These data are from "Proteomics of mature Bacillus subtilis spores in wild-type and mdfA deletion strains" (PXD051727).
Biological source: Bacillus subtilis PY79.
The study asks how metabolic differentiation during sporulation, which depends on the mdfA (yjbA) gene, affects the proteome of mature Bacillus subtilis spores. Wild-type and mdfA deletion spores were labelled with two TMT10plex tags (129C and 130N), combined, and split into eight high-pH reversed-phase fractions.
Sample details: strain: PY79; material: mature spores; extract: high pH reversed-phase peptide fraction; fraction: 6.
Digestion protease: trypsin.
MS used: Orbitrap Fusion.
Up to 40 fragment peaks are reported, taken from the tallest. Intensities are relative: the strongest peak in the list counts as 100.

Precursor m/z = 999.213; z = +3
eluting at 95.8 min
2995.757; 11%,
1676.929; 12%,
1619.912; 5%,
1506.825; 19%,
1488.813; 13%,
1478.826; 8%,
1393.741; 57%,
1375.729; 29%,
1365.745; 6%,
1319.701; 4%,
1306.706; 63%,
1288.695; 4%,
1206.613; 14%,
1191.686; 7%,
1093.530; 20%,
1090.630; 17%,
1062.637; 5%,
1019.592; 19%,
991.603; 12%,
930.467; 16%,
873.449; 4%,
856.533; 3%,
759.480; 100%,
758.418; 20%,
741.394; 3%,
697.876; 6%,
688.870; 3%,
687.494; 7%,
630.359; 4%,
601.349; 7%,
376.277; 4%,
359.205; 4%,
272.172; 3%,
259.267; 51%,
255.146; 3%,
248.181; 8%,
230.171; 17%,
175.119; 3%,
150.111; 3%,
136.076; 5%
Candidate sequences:
1. [+229.1629]-K[+229.1629]GDPYATDSLLGLLYGDQSAISPR 99%
PTMs: a TMT 6/10/11-plex tag on the N-terminus and a TMT 6/10/11-plex tag on K1
Formula: C128[13C]8H217N31[15N]2O42
Calculated mass: 2994.6068 Da
Backbone bonds with an ion: 19 of 23
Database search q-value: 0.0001
Protein: Aspartokinase 1 (dapG, Q04795)
Residues: 46-69
Protein's organism: Bacillus subtilis
Fragment matches: b3 = 759.48; b8 = 1306.71; b9 = 1393.74; b9-H2O = 1375.73; y7 = 758.42; y10 = 1093.53; b5 = 1019.59; b10 = 1506.83; b6 = 1090.63; whole tag = 230.17; y9 = 930.47; y11 = 1206.61; b10-H2O = 1488.81; b12 = 1676.93; a5 = 991.60; a10 = 1478.83; b7 = 1191.69; a9 = 1365.75; Imm-Y = 136.08; b11 = 1619.91; a6 = 1062.64; y3 = 359.21; b8-H2O = 1288.70; y12 = 1319.70; y6 = 630.36; y8 = 873.45; y13^2 = 688.87; y2-NH3 = 255.15; y2 = 272.17; b4 = 856.53; y1 = 175.12; y7-NH3 = 741.39